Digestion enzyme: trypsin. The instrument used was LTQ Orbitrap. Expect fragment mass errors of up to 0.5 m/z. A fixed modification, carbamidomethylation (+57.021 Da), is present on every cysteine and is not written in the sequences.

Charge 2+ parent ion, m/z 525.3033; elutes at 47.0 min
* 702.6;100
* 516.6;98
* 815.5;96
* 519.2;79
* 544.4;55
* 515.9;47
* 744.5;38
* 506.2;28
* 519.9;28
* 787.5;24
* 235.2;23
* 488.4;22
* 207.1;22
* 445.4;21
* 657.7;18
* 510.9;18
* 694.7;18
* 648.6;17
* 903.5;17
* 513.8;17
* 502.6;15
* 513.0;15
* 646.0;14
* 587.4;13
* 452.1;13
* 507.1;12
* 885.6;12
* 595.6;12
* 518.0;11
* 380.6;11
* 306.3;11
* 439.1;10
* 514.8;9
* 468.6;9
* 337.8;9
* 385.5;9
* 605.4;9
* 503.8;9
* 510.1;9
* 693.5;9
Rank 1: SFASIVNALK (confidence 99%)
Monoisotopic mass: 1048.5917 Da | Precursor error: +0.3 ppm | Backbone bonds with an ion: 5 of 9 | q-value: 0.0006 | Measured neutral mass: 1048.592 Da
Assignments: 207.1 (a2); 235.2 (b2); 306.3 (b3); 445.4 (y4); 506.2 (b5); 507.1 (b5 isotope); 516.6 (parent-H2O++); 544.4 (y5); 587.4 (b6-H2O); 605.4 (b6); 744.5 (y7); 815.5 (y8); 903.5 (b9)